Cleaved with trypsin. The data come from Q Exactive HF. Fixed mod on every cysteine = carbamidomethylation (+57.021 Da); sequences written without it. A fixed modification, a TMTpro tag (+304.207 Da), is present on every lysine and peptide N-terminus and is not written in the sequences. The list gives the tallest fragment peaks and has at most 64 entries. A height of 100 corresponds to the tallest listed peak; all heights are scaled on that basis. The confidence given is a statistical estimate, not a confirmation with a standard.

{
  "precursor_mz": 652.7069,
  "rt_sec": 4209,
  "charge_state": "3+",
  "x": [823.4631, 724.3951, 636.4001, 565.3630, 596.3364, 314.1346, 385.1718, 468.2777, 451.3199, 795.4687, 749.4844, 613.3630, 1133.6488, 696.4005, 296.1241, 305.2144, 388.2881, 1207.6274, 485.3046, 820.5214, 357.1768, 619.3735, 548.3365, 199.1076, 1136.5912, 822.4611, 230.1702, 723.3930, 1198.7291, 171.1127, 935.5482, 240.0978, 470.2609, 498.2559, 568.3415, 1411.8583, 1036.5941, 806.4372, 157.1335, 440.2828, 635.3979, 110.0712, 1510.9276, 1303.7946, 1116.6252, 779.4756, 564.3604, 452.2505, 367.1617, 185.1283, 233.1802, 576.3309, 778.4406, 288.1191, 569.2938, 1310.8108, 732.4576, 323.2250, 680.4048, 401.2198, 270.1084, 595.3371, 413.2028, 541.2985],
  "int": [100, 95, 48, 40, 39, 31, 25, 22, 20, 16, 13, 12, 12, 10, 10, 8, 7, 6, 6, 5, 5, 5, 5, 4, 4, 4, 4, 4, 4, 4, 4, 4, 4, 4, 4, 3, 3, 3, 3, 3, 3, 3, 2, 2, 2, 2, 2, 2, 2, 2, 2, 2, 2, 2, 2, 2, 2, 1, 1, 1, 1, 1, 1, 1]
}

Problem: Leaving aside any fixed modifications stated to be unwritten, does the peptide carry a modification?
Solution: Nope.

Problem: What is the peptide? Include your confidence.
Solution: {"YQQVPTDALANK": "99%"}

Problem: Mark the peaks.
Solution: int(AL-28) = 157.13 | int(PT-28) = 171.11 | int(AL) = 185.13 | int(PT) = 199.11 | int(TDA-18) = 270.11 | int(TDA) = 288.12 | int(PTD-18) = 296.12 | cleaved tag = 305.21 | int(PTD) = 314.13 | int(PTDA) = 385.17 | int(VPTD) = 413.20 | a1 = 440.28 | y1 = 451.32 | b1 = 468.28 | int(PTDAL) = 498.26 | y2-17 = 548.34 | y2 = 565.36 | a2 = 568.34 | int(PTDALA) = 569.29 | b2 = 596.34 | y3-17 = 619.37 | y3 = 636.40 | a3 = 696.40 | b3 = 724.40 | y4-17 = 732.46 | y4 = 749.48 | a4 = 795.47 | b4-17 = 806.44 | y5 = 820.52 | b4 = 823.46 | y6 = 935.55 | y7 = 1036.59 | y8-17 = 1116.63 | y8 = 1133.65 | b7 = 1136.59 | b8 = 1207.63

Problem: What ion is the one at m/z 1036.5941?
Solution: The peak at m/z 1036.5941 comes from y7, that is, the last 7 residues (TDALANK), charge 1+.

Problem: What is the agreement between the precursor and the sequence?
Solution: Calculated m/z 652.7064 implies an error of +0.8 ppm.